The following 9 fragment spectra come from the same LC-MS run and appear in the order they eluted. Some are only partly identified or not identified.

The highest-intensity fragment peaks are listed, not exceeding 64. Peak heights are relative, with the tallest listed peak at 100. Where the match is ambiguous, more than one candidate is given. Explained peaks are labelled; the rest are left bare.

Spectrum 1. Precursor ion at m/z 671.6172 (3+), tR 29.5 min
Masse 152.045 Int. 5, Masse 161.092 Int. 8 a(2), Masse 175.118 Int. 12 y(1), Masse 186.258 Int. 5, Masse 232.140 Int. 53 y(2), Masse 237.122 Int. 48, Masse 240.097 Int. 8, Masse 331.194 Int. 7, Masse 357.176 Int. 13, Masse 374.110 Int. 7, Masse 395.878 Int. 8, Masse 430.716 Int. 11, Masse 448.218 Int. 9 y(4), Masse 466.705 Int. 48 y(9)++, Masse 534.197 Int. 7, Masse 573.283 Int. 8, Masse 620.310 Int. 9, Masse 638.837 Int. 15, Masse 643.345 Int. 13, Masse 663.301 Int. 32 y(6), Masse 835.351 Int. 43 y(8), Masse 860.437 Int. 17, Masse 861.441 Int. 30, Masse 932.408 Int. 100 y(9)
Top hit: TSC[+57.0215]VETDGQTPGDSQTDGR as its M+2 isotope
Posterior probability: 90%
Also possible: nothing close
Intensity explained: 59%
Cleavages seen: 6 of 18

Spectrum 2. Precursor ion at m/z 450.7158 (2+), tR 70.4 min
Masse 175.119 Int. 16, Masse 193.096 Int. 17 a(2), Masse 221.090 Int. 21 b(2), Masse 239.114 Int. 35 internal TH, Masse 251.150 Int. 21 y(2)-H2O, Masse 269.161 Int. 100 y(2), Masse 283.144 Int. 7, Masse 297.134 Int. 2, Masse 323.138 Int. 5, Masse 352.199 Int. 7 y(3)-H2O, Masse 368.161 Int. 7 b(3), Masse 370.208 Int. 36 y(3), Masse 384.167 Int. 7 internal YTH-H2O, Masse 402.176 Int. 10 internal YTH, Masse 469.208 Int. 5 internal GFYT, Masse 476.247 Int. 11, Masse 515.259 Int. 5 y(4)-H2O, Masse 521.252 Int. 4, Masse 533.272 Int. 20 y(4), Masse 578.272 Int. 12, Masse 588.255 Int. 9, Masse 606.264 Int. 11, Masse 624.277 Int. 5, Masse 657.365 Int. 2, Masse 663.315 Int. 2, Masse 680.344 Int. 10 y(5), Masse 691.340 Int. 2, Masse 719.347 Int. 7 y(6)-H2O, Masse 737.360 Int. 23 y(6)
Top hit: YGFYTHL
Posterior probability: 99%
Also possible: nothing close
Intensity explained: 79%
Cleavages seen: 5 of 6
Cleavage: one end was not made by the enzyme

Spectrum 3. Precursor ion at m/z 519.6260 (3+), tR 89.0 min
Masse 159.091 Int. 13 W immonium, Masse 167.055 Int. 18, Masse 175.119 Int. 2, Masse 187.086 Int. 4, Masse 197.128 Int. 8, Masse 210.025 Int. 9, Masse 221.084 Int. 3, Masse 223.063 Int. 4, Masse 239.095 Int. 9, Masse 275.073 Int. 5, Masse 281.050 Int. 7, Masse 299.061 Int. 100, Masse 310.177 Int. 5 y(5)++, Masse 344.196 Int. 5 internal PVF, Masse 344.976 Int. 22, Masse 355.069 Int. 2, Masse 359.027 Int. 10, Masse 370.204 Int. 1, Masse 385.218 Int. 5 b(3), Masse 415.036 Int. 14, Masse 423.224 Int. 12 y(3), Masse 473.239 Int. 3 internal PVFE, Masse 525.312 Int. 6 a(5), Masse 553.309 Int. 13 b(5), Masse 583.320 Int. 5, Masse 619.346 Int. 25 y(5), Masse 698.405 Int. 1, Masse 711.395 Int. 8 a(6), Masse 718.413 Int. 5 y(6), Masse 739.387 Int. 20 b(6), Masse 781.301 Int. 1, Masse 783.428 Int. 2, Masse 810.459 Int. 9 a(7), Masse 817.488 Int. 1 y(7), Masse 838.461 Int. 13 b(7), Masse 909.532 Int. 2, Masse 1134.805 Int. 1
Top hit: LRDPAWVVPVFEK as its M+1 isotope
Posterior probability: 99%
Also possible: nothing close
Intensity explained: 39%
Cleavages seen: 6 of 12

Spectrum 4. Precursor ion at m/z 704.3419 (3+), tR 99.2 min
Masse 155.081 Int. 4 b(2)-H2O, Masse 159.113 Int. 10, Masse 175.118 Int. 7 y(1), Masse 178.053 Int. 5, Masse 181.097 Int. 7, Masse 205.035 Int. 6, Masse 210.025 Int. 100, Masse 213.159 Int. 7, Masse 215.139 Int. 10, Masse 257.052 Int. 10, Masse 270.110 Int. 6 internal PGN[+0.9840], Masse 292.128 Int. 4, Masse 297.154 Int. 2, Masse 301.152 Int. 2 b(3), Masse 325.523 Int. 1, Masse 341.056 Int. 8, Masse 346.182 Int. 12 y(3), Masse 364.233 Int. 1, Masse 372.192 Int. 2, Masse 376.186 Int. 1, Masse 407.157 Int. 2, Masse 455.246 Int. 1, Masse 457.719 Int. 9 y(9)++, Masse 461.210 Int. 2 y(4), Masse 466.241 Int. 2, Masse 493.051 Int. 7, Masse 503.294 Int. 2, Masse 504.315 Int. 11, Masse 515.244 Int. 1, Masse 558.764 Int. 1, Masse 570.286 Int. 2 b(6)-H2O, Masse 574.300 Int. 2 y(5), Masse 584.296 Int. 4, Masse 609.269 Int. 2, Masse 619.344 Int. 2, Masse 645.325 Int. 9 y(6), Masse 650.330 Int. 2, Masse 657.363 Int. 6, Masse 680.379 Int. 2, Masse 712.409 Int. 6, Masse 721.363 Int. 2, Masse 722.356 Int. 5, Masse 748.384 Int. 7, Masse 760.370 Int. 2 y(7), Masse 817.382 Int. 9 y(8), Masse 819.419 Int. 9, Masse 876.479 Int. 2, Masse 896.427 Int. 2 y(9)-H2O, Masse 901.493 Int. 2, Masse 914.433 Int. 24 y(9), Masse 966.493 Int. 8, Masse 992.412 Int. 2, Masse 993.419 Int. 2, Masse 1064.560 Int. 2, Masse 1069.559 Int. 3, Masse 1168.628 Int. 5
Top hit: ATQSSLYEFGIPGN[+0.9840]AIDGNR
Posterior probability: 90%
Also possible: nothing close
Intensity explained: 26%
Cleavages seen: 9 of 19

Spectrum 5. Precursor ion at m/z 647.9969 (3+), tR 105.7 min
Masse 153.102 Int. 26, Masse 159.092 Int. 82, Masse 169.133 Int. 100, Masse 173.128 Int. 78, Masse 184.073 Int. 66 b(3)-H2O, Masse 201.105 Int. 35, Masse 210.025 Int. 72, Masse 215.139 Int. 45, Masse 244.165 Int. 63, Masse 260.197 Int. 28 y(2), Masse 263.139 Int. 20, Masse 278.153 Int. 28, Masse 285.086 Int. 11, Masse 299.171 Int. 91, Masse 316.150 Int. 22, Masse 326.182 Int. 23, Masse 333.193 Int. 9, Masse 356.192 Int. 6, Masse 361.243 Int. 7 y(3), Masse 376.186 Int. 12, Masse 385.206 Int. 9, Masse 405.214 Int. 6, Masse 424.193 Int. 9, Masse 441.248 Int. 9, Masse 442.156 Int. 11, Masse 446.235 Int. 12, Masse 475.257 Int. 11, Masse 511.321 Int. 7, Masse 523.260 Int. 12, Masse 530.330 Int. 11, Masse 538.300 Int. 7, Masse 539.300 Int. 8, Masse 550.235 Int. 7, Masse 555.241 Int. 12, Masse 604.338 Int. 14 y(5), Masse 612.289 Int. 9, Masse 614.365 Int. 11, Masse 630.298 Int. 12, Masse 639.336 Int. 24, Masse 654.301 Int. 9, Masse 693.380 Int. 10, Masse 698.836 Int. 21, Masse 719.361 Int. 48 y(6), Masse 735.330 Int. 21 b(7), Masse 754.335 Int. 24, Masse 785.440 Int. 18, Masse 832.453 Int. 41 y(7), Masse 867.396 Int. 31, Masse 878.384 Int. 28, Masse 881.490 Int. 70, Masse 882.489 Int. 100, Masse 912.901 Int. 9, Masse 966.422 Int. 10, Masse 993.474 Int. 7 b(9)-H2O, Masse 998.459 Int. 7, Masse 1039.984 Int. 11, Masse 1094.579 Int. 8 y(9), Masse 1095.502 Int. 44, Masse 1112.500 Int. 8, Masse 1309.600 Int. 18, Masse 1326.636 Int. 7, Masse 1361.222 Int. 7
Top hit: SGGEYQLIYVLN[+0.9840]QDTIK
Posterior probability: 85%
Also possible: nothing close
Intensity explained: 15%
Cleavages seen: 7 of 16

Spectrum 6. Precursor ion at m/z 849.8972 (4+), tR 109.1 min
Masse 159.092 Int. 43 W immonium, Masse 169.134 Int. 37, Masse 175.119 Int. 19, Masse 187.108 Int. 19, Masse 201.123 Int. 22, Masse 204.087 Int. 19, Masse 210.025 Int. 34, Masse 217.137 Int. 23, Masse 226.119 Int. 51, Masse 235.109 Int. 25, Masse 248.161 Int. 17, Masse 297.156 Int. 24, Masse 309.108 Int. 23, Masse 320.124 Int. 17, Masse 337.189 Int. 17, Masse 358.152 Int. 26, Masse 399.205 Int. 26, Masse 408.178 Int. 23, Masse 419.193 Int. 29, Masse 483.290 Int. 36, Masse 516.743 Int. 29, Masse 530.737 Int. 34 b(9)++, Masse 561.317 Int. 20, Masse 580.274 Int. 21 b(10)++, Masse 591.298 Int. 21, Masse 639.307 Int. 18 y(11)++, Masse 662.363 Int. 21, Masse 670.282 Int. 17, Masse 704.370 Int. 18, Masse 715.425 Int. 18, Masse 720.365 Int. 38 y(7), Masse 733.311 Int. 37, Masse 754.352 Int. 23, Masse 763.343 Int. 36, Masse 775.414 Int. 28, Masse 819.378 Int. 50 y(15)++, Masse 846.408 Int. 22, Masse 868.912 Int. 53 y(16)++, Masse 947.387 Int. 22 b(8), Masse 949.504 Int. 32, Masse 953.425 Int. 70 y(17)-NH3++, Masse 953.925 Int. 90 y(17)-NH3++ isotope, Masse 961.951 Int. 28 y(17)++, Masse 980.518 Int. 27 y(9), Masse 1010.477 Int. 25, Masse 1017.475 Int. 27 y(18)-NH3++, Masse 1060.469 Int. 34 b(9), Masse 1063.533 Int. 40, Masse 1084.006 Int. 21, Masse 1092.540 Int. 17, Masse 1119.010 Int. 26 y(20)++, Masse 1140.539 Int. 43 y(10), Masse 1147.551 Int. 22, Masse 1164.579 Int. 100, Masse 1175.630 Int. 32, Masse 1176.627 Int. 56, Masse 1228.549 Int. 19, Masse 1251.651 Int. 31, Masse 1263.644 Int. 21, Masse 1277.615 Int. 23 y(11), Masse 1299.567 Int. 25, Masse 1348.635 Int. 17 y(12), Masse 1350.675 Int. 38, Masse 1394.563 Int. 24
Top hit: MKHEC[+57.0215]GGFLVADQWVMSAAHC[+57.0215]FLSGSEGRK as its M+1 isotope
Posterior probability: 90%
Also possible: nothing close
Intensity explained: 34%
Cleavages seen: 11 of 29

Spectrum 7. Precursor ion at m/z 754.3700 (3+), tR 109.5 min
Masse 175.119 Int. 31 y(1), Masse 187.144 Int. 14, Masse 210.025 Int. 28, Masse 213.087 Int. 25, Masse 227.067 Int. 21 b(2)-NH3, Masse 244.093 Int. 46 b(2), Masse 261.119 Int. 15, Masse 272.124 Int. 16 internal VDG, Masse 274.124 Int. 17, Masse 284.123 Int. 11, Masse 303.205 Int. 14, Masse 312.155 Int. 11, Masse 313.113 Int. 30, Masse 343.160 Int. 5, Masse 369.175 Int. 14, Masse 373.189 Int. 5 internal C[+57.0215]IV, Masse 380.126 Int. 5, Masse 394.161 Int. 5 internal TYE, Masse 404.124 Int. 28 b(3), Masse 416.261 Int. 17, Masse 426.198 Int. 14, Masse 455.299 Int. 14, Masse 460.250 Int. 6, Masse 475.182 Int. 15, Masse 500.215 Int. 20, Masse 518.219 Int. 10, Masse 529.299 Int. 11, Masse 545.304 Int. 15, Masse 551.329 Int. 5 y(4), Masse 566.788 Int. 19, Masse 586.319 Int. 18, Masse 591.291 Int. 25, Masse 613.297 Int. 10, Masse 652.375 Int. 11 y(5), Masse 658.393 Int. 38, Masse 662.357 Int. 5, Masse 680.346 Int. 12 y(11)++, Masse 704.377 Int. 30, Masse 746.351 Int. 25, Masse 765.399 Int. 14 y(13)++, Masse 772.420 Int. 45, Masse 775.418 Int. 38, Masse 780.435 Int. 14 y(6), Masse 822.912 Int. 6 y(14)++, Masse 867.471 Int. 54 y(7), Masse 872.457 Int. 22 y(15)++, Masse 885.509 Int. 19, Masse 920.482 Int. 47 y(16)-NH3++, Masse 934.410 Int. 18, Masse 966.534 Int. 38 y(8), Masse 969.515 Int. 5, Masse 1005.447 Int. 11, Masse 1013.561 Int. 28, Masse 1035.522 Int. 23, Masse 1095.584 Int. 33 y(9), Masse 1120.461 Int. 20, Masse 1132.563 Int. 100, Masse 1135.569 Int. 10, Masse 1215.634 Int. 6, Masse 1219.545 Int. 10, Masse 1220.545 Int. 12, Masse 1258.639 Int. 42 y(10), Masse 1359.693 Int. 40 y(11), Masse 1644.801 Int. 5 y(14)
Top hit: DQC[+57.0215]IVDGLTYEVSQTFTKR as its M+1 isotope
Posterior probability: 99%
Also possible: nothing close
Intensity explained: 37%
Cleavages seen: 14 of 18

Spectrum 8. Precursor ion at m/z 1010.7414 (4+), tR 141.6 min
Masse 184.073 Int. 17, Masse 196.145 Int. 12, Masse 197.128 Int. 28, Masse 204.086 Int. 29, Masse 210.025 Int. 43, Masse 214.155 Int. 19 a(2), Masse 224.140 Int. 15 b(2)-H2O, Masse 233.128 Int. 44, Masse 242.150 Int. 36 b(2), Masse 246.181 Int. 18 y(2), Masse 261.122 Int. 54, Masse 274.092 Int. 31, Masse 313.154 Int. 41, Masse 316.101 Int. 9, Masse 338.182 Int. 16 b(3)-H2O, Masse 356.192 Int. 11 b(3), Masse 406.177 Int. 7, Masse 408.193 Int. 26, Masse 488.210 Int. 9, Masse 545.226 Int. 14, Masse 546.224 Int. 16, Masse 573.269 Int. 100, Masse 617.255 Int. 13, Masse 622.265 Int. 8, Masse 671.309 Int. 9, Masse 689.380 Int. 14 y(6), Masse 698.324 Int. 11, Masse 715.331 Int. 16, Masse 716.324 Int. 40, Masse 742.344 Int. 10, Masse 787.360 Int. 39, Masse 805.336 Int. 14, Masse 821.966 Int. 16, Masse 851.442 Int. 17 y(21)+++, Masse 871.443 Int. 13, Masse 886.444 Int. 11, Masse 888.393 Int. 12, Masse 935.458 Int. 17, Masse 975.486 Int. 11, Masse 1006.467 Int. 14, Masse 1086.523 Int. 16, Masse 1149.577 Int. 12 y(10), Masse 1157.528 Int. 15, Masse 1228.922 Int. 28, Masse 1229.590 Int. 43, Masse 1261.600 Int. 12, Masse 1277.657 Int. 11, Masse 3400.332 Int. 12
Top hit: QLNPTETGEMVDGDRLEWLFGPFEKDMTITLNDVK as its M+1 isotope
Posterior probability: 60%
Also possible: nothing close

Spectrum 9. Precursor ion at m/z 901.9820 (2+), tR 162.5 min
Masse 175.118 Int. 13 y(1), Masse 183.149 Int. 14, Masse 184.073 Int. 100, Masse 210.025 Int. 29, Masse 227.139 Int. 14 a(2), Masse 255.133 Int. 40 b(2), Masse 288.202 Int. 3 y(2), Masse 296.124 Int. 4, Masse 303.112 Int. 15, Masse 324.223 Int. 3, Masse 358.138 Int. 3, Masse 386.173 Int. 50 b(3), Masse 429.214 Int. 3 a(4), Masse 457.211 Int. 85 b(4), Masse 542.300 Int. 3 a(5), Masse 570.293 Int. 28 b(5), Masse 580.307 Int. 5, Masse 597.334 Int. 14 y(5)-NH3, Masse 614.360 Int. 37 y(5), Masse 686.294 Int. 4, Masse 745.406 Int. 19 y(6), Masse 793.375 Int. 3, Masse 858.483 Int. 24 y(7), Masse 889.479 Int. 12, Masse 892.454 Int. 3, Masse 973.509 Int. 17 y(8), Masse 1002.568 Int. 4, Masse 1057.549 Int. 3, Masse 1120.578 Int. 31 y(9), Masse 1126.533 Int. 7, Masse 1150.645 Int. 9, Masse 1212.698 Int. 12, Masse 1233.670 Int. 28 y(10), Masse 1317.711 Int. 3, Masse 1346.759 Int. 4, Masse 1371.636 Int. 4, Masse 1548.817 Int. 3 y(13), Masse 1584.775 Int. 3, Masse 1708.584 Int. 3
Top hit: [+26.0157]-VEMAILFDLMPTQIR
Posterior probability: 90%
Also possible: nothing close
Intensity explained: 62%
Cleavages seen: 11 of 14

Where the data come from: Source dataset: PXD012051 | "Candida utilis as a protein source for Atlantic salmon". Material from Salmo salar was analysed. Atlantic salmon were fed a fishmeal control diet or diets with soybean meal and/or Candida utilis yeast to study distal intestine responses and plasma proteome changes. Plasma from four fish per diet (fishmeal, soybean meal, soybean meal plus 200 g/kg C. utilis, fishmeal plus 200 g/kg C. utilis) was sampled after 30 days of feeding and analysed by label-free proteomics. Experimental condition: material: blood plasma. The peptides come from proteins digested with trypsin. Spectra from Q Exactive.